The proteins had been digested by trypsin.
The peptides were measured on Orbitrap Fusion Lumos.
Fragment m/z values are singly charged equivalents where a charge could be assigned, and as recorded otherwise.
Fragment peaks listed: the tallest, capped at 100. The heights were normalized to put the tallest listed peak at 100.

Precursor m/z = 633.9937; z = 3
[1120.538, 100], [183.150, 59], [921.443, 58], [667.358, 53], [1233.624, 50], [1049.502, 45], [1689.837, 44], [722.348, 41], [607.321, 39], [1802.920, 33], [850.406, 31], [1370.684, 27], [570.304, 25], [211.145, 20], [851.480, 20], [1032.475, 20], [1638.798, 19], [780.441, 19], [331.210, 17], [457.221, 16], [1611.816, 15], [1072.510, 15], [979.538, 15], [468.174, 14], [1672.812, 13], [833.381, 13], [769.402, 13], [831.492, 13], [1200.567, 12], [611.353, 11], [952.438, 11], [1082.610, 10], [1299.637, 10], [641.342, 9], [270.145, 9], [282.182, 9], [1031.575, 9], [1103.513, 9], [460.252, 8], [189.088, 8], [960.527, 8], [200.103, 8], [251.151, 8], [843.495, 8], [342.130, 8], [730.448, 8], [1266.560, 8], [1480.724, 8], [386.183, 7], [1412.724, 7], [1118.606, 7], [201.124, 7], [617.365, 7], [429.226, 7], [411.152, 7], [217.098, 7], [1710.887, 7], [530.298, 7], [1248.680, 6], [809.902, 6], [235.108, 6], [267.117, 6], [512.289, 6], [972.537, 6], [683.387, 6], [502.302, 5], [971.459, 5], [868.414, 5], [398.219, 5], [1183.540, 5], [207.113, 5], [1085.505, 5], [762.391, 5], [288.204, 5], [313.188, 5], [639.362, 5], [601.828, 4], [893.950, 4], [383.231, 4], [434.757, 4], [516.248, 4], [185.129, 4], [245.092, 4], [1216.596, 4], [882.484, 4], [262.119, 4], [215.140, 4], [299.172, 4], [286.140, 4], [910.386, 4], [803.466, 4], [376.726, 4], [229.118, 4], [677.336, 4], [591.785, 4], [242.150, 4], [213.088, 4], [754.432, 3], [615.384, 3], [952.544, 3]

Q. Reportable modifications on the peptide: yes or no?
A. Modifications to report: none.

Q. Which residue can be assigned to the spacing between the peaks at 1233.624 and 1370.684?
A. Subtraction gives 137.060, which matches the residue mass of histidine (H) (137.059).

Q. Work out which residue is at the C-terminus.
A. The residue is arginine (R).

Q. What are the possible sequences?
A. PLATFHLAQAQDFEGVR (confidence 99%)

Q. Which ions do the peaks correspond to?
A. 331.21 y3 | 460.25 y4 | 607.32 y5 | 722.35 y6 | 850.41 y7 | 921.44 y8 | 1049.50 y9 | 1120.54 y10 | 1233.62 y11 | 1370.68 y12 | 809.90 y14++ | 1689.84 y15 | 1802.92 y16 | 211.15 b2 | 282.18 b3 | 383.23 b4 | 530.30 b5 | 667.36 b6 | 780.44 b7 | 851.48 b8 | 979.54 b9 | 833.38 y7-NH3 | 1032.48 y9-NH3 | 516.25 y9-H2O++ | 1103.51 y10-NH3 | 1216.60 y11-NH3 | 677.34 y12-NH3++ | 1672.81 y15-NH3 | 512.29 b5-H2O | 183.15 a2 | 502.30 a5 | 639.36 a6 | 185.13 int. LA | 200.10 int. AQ | 251.15 int. HL | 286.14 int. EGV | 313.19 int. LAQ | 386.18 int. TFH | 398.22 int. FHL | 457.22 int. ATFH

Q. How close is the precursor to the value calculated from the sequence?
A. With a calculated m/z of 633.9952, the error comes to -2.4 ppm.

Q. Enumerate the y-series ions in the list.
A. y3, y4, y5, y6, y7, y8, y9, y10, y11, y12, y14, y15 and y16.

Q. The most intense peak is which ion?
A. The peak at m/z 1120.538 belongs to y10, i.e. the last 10 residues (AQAQDFEGVR), charge 1+.